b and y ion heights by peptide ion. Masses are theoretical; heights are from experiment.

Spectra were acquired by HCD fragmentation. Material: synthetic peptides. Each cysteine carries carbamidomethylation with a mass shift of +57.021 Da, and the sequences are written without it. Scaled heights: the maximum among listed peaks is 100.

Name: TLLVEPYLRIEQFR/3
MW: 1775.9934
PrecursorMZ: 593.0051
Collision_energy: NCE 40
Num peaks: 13
175.119 33 y1
215.139 60 b2
322.187 5 y2
328.223 9 b3
450.246 10 y3
481.283 2 y7^2+
562.814 2 y8^2+
579.289 6 y4
611.341 100 y9^2+
675.862 31 y10^2+
692.373 10 y5
725.396 54 y11^2+
781.938 96 y12^2+

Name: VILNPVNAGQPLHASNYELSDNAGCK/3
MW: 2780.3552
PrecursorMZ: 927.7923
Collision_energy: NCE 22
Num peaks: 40
147.113 1 y1
213.160 37 b2
326.244 14 b3
364.165 2 y3
440.287 30 b4
537.340 2 b5
549.245 3 y5
636.408 3 b6
664.272 1 y6
677.385 1 b13^2+
712.904 1 b14^2+
750.451 2 b7
751.304 4 y7
756.420 1 b15^2+
783.336 4 y14^2+
813.442 1 b16^2+
821.488 3 b8
864.388 4 y8
878.509 1 b9
888.404 21 y16^2+
952.434 2 y17^2+
959.495 2 b18^2+
980.945 20 y18^2+
993.431 3 y9
1006.568 4 b10
1016.037 1 b19^2+
1016.463 11 y19^2+
1073.484 16 y20^2+
1123.019 5 y21^2+
1156.494 1 y10
1171.545 100 y22^2+
1216.705 1 b12
1228.567 33 y23^2+
1270.537 1 y11
1285.109 29 y24^2+
1341.651 1 y25^2+
1357.569 2 y12
1428.606 1 y13
1565.665 1 y14
1775.802 1 y16

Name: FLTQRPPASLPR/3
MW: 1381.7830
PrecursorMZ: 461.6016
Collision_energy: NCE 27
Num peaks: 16
175.119 1 y1
261.160 5 b2
272.172 1 y2
362.207 1 b3
369.219 1 y7^2+
372.214 1 b6^2+
385.256 1 y3
420.740 1 b7^2+
447.269 3 y8^2+
456.259 2 b8^2+
472.288 1 y4
511.299 9 y9^2+
543.325 1 y5
561.823 100 y10^2+
618.365 18 y11^2+
737.430 4 y7

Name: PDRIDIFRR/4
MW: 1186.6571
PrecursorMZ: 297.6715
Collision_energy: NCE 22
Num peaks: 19
166.114 1 y2^2+
175.119 3 y1
185.098 1 b3^2+
213.087 1 b2
239.648 1 y3^2+
241.640 1 b4^2+
296.190 23 y4^2+
299.153 3 b5^2+
325.866 10 y7^3+
331.220 1 y2
338.522 2 b8^3+
353.703 4 y5^2+
355.695 1 b6^2+
364.209 100 y8^3+
369.188 1 b3
410.245 3 y6^2+
478.288 1 y3
597.299 1 b5
710.383 1 b6

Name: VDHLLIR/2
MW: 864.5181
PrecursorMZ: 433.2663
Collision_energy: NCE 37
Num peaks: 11
175.119 51 y1
215.103 3 b2
288.203 15 y2
326.219 34 y5^2+
352.162 20 b3
383.732 9 y6^2+
401.287 66 y3
465.246 3 b4
514.371 100 y4
651.430 30 y5
766.457 14 y6

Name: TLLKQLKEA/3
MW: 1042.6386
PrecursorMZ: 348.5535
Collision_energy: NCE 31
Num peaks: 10
215.139 35 b2
219.098 9 y2
347.193 100 y3
358.719 52 y6^2+
415.261 24 y7^2+
460.277 38 y4
471.803 4 y8^2+
588.335 39 y5
716.430 67 y6
829.514 6 y7

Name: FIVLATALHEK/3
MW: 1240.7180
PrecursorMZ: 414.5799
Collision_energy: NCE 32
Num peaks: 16
147.113 37 y1
207.111 5 y3^2+
261.160 45 b2
276.155 14 y2
299.171 20 y5^2+
349.695 10 y6^2+
360.228 11 b3
385.214 8 y7^2+
413.214 66 y3
441.756 4 y8^2+
473.312 4 b4
526.298 22 y4
597.336 33 y5
698.383 55 y6
769.420 100 y7
882.504 33 y8

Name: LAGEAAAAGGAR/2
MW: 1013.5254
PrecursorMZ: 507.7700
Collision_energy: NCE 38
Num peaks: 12
175.119 81 y1
185.128 42 b2
242.150 24 b3
246.156 18 y2
360.199 20 y4
431.236 36 y5
502.273 40 y6
573.310 68 y7
644.347 84 y8
773.390 16 y9
830.411 100 y10
901.449 37 y11

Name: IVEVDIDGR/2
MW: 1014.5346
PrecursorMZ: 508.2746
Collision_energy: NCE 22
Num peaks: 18
175.119 1 y1
213.160 61 b2
232.140 6 y2
288.143 1 y5^2+
337.677 1 y6^2+
342.202 19 b3
347.167 7 y3
402.198 5 y7^2+
441.271 6 b4
451.733 6 y8^2+
460.251 6 y4
556.298 3 b5
575.278 25 y5
669.382 2 b6
674.347 26 y6
784.409 1 b7
803.389 100 y7
902.458 10 y8

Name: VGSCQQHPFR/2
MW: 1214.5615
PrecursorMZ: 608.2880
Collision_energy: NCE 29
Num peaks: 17
157.097 3 b2
175.119 21 y1
244.129 2 b3
322.187 3 y2
419.240 100 y3
486.727 16 y7^2+
521.232 7 b9^2+
530.243 35 y8^2+
556.299 34 y4
558.754 66 y9^2+
684.358 18 y5
797.336 31 b7
812.416 16 y6
972.447 12 y7
1041.457 3 b9
1059.479 8 y8
1116.500 13 y9

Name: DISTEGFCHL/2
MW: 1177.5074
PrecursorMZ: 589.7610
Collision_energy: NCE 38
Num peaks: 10
132.102 6 y1
229.118 47 b2
269.161 100 y2
316.150 5 b3
429.191 42 y3
576.260 6 y4
633.281 27 y5
762.324 11 y6
863.372 6 y7
950.404 16 y8

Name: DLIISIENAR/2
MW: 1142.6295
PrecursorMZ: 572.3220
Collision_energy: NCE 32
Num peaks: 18
175.119 4 y1
229.118 71 b2
246.156 2 y2
301.666 1 y5^2+
342.202 36 b3
345.182 1 y6^2+
360.199 7 y3
401.725 1 y7^2+
455.286 2 b4
458.267 1 y8^2+
489.242 14 y4
542.318 1 b5
602.326 17 y5
689.358 100 y6
784.445 2 b7
802.442 89 y7
898.488 1 b8
915.526 16 y8